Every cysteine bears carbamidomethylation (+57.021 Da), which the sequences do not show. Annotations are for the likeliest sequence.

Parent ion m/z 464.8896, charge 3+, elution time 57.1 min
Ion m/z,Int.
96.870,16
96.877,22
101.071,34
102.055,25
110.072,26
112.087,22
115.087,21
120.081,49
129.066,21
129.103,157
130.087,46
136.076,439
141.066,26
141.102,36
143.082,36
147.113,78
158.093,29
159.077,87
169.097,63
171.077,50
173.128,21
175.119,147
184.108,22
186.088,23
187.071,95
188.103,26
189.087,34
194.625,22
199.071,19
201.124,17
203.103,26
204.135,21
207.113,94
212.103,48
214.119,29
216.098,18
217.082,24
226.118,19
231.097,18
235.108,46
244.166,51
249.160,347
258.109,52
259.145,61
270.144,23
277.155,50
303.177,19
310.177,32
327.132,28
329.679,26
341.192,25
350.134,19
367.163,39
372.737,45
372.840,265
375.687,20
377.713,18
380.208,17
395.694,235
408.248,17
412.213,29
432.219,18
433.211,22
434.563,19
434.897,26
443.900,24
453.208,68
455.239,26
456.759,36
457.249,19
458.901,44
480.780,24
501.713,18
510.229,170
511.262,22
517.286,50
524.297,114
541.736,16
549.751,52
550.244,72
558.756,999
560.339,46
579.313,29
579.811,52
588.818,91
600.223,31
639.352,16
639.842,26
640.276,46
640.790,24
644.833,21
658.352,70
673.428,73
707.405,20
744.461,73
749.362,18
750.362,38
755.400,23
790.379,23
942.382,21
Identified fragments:
- y1 +R, 175.12
- y3^2 +GR, 194.63
- y4 +E, 517.29
- y4^2, 259.15
- y7 +GTD, 790.38
- y7^2, 395.69
- y8^2 +D, 453.21
- y9^2 +N, 510.23
- y10^2 +P, 558.76
- y10^3, 372.84
- b2 +LY, 277.16
- y1-NH3, 158.09
- y9-NH3^2, 501.71
- y10-H2O^2, 549.75
- y10-NH3^2, 550.24
- a2, 249.16
- int(GT-H2O), 141.07
- int(GT), 159.08
- int(PN-CO), 184.11
- int(EG), 187.07
- int(TD-CO), 189.09
- int(TD-H2O), 199.07
- int(PN), 212.10
- int(TD), 217.08
- int(PND), 327.13
- int(PNDGTD), 600.22
- imm E, 102.06
- imm R-NH3, 112.09
- imm Y, 136.08
Top hit: LYPNDGTDEGRR
Confidence: 0.99
Other candidates: none
PTMs: none; Calculated mass: 1391.6430 Da; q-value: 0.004; Cleavage: one end was not made by the enzyme

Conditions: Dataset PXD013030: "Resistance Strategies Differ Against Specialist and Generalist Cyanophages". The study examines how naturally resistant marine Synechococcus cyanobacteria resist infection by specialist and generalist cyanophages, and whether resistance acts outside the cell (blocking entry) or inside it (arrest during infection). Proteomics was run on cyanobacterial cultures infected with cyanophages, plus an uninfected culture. Digestion enzyme: trypsin. The peptide ions were fragmented by HCD; the mass spectrometer was Q Exactive.